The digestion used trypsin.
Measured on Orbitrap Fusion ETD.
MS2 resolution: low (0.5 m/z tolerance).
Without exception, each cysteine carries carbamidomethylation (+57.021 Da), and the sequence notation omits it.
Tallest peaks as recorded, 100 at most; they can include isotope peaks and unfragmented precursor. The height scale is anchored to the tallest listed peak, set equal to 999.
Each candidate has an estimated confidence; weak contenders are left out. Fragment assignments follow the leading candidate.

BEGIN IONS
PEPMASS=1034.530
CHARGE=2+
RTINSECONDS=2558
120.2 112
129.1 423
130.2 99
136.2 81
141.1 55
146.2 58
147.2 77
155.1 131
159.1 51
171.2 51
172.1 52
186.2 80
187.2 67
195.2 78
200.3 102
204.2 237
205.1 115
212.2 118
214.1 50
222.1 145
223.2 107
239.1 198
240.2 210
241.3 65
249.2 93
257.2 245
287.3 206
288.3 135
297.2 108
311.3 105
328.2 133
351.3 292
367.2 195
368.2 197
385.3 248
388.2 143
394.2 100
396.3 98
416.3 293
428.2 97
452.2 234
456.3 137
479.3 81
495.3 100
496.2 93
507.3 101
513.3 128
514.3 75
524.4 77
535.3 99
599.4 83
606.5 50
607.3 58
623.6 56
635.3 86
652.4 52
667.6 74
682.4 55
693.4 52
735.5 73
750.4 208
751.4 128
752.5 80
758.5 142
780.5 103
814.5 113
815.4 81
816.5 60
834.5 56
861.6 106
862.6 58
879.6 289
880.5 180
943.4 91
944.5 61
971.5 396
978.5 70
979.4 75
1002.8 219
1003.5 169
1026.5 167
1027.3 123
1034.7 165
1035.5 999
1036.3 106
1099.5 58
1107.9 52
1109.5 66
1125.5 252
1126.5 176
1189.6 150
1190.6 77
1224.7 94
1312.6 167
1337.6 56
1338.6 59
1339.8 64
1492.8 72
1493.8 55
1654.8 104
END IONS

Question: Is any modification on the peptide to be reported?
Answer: Modified: yes (oxidation on M18).

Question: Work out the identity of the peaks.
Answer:
y1: 147.2
y2: 204.2
y3: 351.3
y4: 452.2
y5: 599.4
y8: 814.5
y9: 943.4
y11: 1189.6
b2: 257.2
b3: 385.3
b4: 456.3
b5: 513.3
b8: 780.5
b9: 879.6
b10: 1026.5
b15^2+: 735.5
y1-18: 129.1
y2-18: 186.2
y6-18: 682.4
b2-18: 239.1
b2-17: 240.2
b3-18: 367.2
b3-17: 368.2
b5-18: 495.3
b9-18: 861.6
a4: 428.2
imm. F: 120.2
b9 iso1: 880.5
y9 iso1: 944.5
b10 iso1: 1027.3
y11 iso1: 1190.6

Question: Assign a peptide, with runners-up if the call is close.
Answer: KQQAGPGLVFVEGGTFTM(ox)GK
Confidence: very strong, 99%

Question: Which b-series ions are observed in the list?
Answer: b2, b3, b4, b5, b8, b9, b10 and b15.

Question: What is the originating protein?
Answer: Protein GldJ (NU08_1154, A0A444W400, Flavobacterium anhuiense), residues 55 to 74 (not unique: other genes encoding it, 1).

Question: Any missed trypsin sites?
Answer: The number of missed sites is 1: after K1.

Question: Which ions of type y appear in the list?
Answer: y1, y2, y3, y4, y5, y8, y9 and y11.